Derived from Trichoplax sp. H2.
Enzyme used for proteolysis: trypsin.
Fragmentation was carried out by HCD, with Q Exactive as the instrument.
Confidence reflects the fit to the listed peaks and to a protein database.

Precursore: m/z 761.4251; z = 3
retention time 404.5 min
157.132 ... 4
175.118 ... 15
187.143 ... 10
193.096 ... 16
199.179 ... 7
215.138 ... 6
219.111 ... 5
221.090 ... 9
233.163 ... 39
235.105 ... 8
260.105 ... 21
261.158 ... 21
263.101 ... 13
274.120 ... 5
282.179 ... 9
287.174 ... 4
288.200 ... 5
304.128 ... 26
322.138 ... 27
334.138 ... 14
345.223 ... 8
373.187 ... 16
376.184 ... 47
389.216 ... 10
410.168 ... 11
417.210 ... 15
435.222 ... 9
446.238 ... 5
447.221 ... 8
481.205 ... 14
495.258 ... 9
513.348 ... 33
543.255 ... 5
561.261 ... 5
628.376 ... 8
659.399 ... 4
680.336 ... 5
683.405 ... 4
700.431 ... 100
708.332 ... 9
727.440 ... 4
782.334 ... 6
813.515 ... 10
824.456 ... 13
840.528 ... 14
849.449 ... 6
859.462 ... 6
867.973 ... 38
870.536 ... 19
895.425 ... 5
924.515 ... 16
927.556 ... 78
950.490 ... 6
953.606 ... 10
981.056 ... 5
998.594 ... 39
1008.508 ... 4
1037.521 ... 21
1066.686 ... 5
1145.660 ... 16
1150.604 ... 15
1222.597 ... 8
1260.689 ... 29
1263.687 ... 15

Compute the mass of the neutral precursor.
Using (m/z − 1.00728) × 3, the mass is 2281.253 Da.

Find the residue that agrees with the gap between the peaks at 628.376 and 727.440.
The observed gap, 99.064, agrees with the residue mass of valine (V), 99.068.

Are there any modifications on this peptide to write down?
No reportable modification.

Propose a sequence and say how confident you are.
GYTLISGGTDNHLILVDLRPK (confident, 99%)

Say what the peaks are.
193.096 a2
221.090 b2
304.128 b3-H2O
322.138 b3
417.210 b4-H2O
435.222 b4
513.348 y4
628.376 y5
659.399 y11^2
727.440 y6
824.456 y15^2
840.528 y7
859.462 y16-NH3^2
867.973 y16^2
924.515 y17^2
953.606 y8
981.056 y18^2
1066.686 y9
Probably co-isolated: IFDFAGGIPTTLLR (2+), giving y1 175.118, b2 261.158, y2 288.200, b3 376.184, y6 700.431, b7 708.332, y7 813.515, y8 870.536, y9 927.556, y10 998.594, y11 1145.660, y12 1260.689